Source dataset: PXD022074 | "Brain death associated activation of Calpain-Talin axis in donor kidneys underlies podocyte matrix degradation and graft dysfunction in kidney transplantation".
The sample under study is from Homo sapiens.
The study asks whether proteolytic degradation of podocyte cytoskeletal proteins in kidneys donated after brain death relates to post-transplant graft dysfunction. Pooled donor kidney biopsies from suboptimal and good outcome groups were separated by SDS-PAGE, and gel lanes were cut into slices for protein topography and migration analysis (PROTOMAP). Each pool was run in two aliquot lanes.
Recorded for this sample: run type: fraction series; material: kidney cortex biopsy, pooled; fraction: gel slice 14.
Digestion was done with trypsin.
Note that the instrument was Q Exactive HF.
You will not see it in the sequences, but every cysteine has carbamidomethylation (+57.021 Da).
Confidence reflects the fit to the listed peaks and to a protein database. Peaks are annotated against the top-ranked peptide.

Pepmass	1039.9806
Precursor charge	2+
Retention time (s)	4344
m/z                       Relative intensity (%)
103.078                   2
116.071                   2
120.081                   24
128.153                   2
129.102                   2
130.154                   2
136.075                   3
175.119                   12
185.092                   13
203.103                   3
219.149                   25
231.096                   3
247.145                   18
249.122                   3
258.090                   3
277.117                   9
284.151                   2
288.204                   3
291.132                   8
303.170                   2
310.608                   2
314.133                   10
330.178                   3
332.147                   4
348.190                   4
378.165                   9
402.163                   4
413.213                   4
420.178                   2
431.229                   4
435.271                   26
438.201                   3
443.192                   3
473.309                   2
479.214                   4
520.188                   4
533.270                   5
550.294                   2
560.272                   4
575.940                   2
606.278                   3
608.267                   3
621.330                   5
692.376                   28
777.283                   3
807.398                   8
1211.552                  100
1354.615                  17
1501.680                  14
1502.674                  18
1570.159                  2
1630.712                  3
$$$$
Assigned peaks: 120.081 [immonium F] | 175.119 [y1] | 185.092 [int TT-H2O] | 203.103 [int TT] | 219.149 [a2] | 231.096 [int TE] | 247.145 [b2] | 249.122 [int EF-CO] | 258.090 [int PC] | 277.117 [int EF] | 288.204 [y2] | 291.132 [int FE[+14.0157]] | 314.133 [int TTE-H2O] | 330.178 [b3-H2O] | 332.147 [int TTE] | 348.190 [b3] | 378.165 [int TEF] | 402.163 [int EFE[+14.0157]-H2O] | 420.178 [int EFE[+14.0157]] | 431.229 [b4-H2O] | 435.271 [y3] | 479.214 [int TTEF] | 520.188 [int PCFD] | 533.270 [y4-NH3] | 550.294 [y4] | 560.272 [b5-H2O] | 606.278 [y10^2] | 621.330 [y5] | 692.376 [y6] | 807.398 [y7] | 1211.552 [y10] | 1354.615 [y11] | 1501.680 [y12] | 1502.674 [y12 iso1] | 1630.712 [y13]
Proposed peptides:
- FVTTEFE[+14.0157]PCFDAADFIR | fairly high
Mods: methylation on E7
Molecular formula: C96H135N21O29S
Theoretical neutral mass: 2077.9455 Da
Error: +0.5 ppm
Matched intensity: 91%
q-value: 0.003
Protein match: Glycine amidinotransferase, mitochondrial (GATM, P50440)
Organism: Homo sapiens
Residues the ladder does not order: F1-V2, P8-F10